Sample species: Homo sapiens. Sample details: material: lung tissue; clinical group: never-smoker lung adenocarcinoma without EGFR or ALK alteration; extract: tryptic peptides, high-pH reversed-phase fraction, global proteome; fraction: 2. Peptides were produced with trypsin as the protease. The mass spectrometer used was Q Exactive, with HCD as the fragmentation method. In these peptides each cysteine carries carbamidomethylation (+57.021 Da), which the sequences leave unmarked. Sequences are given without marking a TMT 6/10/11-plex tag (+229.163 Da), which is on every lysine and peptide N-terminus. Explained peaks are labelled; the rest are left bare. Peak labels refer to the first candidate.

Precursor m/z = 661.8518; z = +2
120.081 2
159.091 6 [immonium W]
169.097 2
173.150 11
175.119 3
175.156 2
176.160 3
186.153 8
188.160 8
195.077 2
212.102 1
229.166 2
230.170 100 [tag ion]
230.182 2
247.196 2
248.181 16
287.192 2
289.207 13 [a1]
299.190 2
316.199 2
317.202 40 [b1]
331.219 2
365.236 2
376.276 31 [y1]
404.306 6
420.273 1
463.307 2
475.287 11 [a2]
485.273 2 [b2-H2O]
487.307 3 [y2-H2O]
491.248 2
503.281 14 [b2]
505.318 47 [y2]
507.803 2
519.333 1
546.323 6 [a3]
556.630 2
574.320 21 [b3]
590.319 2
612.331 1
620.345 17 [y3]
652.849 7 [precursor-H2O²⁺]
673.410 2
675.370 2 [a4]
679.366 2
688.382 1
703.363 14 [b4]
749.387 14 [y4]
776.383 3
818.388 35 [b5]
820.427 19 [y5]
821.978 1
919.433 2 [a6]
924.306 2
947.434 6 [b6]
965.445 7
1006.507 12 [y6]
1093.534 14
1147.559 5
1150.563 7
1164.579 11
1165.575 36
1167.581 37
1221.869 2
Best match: SWAEDEK (very high, 99%)
Modifications: only the fixed ones | Molecular formula: C53[13C]8H93N11[15N]2O19 | Monoisotopic mass: 1321.6920 Da | Intensity explained: 65% | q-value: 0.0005 | From protein: Laminin subunit beta-2 (LAMB2, P55268) | Residues: 1595-1601 | Order not shown by the fragments: none